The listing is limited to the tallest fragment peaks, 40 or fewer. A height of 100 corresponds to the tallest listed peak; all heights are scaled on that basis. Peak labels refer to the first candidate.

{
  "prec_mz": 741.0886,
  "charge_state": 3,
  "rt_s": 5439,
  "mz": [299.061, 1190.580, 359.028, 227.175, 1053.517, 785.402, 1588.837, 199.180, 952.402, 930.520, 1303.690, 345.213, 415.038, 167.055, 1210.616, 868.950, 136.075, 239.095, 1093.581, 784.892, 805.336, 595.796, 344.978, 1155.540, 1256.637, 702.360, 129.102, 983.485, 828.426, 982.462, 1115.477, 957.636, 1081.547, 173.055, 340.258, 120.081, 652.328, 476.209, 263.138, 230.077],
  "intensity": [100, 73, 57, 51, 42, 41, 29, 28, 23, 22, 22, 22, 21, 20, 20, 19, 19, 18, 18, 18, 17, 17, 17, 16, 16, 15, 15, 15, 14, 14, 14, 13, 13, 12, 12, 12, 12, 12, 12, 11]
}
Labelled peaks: 345.213 -> y3 | 930.520 -> y9 | 1093.581 -> y10 | 1256.637 -> y11 | 784.892 -> y15^2 | 828.426 -> y16^2 | 227.175 -> b2 | 340.258 -> b3 | 129.102 -> y1-H2O | 199.180 -> a2 | 476.209 -> internal PSGAY | 136.075 -> immonium Y
Match: LLIILSPSGAYYGGETLKPTK
ID confidence: 0.90
Other candidates: none in contention
Modified residues: none
Elemental formula: C104H169N23O30
Share of listed intensity explained: 26%
Bond coverage: 8 of 20
From protein: Probable branched-chain-amino-acid aminotransferase (ilvE, P63512)
Precursor neutral mass: 2220.244 Da

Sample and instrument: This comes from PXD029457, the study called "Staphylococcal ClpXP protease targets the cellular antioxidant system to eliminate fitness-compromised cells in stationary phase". Taxonomy: Staphylococcus aureus. The peptides come from proteins digested with trypsin. Acquisition instrument: Orbitrap Fusion Lumos.